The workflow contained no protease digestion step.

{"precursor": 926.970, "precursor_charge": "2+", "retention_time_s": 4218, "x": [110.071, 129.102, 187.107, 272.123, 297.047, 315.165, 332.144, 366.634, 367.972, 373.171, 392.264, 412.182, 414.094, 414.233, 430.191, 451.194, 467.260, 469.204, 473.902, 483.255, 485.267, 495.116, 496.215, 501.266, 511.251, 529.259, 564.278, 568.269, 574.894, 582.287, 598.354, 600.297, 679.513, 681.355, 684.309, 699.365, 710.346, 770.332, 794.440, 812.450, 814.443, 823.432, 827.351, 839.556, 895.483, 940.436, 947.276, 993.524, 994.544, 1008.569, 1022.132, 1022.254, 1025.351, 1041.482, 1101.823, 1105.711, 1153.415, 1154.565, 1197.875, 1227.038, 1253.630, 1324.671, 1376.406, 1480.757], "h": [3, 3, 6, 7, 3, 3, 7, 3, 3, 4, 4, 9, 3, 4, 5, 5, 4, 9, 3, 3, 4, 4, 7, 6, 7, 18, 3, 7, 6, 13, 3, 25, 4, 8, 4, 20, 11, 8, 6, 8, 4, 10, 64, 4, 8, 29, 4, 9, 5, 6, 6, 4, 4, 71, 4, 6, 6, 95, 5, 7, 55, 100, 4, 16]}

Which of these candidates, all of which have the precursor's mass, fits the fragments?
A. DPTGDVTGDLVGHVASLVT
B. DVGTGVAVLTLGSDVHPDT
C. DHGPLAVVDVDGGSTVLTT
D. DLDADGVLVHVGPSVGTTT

It is B, DVGTGVAVLTLGSDVHPDT.

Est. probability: 99%
Matched peaks: 110.071 imm. H, 187.107 a2, 272.123 b3, 315.165 int(VGTG), 332.144 y3, 373.171 b4, 412.182 b5-H2O, 430.191 b5, 451.194 y4-H2O, 469.204 y4, 501.266 a6, 511.251 b6-H2O, 529.259 b6, 568.269 y5, 582.287 b7-H2O, 600.297 b7, 681.355 b8-H2O, 699.365 b8, 770.332 y7, 794.440 b9-H2O, 812.450 b9, 827.351 y8, 895.483 b10-H2O, 940.436 y9, 1008.569 b11-H2O, 1041.482 y10, 1154.565 y11, 1253.630 y12, 1324.671 y13, 1480.757 y15